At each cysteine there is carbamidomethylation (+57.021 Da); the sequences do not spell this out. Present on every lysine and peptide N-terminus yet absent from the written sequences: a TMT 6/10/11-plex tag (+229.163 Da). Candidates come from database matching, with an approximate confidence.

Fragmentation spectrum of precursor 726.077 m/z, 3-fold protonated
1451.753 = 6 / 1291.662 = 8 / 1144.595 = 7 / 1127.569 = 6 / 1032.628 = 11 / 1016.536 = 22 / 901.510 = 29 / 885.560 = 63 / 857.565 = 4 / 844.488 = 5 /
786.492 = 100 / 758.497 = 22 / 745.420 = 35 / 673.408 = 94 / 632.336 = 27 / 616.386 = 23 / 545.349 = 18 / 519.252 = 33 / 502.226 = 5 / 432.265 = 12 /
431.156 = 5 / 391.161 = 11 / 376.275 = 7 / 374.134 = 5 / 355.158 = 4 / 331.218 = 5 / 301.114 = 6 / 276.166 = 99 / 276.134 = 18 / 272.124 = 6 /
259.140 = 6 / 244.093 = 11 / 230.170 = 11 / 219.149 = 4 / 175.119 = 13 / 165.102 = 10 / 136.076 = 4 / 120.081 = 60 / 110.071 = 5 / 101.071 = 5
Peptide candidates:
1) TTIAGLVFQDGVILGADTR (0.99)
Mods: only the fixed ones | Bonds covered: 16 of 18 | Source protein: Proteasome subunit beta type-10 (PSMB10, P40306) | Location: 40-58 | Protein's organism: Homo sapiens | Precursor neutral mass: 2175.209 Da | Peptide ends: one end was not made by the enzyme | Order not shown by the fragments: G15-D17
Peak annotations:
y1: 175.119
y2: 276.166
y5: 519.252
y6: 632.336
y7: 745.420
y8: 844.488
y9: 901.510
y10: 1016.536
y11: 1144.595
y12: 1291.662
b1: 331.218
b2: 432.265
b3: 545.349
b4: 616.386
b5: 673.408
b6: 786.492
b7: 885.560
b8: 1032.628
y2-NH3: 259.140
y5-NH3: 502.226
y11-NH3: 1127.569
a6: 758.497
a7: 857.565
int QD: 244.093
int DGV: 272.124
int FQ: 276.134
int QDG: 301.114
int FQD: 391.161
imm. Q: 101.071
imm. F: 120.081
whole tag: 230.170

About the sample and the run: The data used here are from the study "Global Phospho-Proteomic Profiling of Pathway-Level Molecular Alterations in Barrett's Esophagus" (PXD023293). In terms of species, the sample is from Homo sapiens. The digestion used trypsin. Instrument for these spectra: Q Exactive HF-X. Multiply charged fragments may be listed at their singly charged m/z, since the data were charge-deconvoluted.